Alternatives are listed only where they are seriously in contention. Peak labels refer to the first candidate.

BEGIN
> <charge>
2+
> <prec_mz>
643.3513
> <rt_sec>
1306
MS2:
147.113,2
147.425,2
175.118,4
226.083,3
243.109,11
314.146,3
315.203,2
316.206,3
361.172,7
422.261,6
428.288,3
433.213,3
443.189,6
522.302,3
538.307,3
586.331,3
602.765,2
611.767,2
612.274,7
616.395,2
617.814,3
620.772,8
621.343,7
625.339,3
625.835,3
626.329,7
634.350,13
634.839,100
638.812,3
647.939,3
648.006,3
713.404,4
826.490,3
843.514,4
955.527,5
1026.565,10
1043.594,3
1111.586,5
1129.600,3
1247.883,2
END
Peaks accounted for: 175.118 -> y1 +R | 616.395 -> y5 | 843.514 -> y7 +IN | 422.261 -> y7(2+) | 1043.594 -> y9 +AE | 522.302 -> y9(2+) | 586.331 -> y10(2+) +Q | 243.109 -> b2 +NQ | 314.146 -> b3 +A | 443.189 -> b4 +E | 1111.586 -> b10 | 713.404 -> y6-NH3 | 826.490 -> y7-NH3 | 955.527 -> y8-NH3 | 1026.565 -> y9-NH3 | 226.083 -> b2-NH3 | 634.350 -> parent-H2O(2+) | 634.839 -> parent-NH3(2+)
Match: NQAEINAIRTR
Reliability: 99%
Mods: none
Elemental formula: C52H92N20O18
Share of listed intensity explained: 70%
Measured neutral mass: 1284.688 Da
Order not fixed by the main ion series: I5-N6, A7-T10

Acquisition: The sample: run type: standard. Fragmentation = HCD. The sample consists of synthetic peptides.